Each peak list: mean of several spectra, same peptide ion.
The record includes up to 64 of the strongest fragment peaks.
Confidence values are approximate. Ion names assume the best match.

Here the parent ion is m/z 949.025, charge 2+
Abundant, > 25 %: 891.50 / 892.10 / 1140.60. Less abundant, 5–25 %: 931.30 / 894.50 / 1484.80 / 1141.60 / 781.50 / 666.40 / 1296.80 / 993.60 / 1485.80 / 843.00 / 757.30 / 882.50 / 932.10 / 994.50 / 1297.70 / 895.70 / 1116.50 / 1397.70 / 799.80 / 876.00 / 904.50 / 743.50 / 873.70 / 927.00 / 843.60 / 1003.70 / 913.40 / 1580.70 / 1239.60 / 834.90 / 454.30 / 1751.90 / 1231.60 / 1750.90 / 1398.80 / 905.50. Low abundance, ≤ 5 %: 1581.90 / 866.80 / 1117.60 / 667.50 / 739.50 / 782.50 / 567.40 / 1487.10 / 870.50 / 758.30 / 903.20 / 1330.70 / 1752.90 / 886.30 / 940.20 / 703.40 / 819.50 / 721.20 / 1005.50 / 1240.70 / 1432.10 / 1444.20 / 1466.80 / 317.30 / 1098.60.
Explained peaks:
317.30 y3
454.30 y4
567.40 y5
666.40 y6
667.50 y6 M+1
757.30 b8
758.30 b8 M+1
781.50 y7
782.50 y7 M+1
843.00 y16 2+
882.50 y17-H2O 2+
886.30 b9-H2O
891.50 y17 2+
894.50 y8
904.50 b9
905.50 b9 M+1
940.20 prec-H2O 2+
993.60 y9
994.50 y9 M+1
1098.60 b11-H2O
1116.50 b11
1117.60 b11 M+1
1140.60 y10
1141.60 y10 M+1
1231.60 b12
1239.60 y11
1240.70 y11 M+1
1296.80 y12
1297.70 y12 M+1
1330.70 b13
1397.70 y13
1398.80 y13 M+1
1466.80 y14-H2O
1484.80 y14
1485.80 y14 M+1
1580.70 b15
1750.90 b17
1751.90 b17 M+1
Interpretation: DPSISTGVFVLDVLHGIK (confidence 0.99)
Modified residues: none; Molecular formula: C87H141N21O26; Explained intensity: 65%; Bond coverage: 15 of 17

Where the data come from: The sample comes from Schizosaccharomyces pombe. Fragmentation was done with CID. Low-resolution MS/MS; allow 0.5 m/z on fragment masses.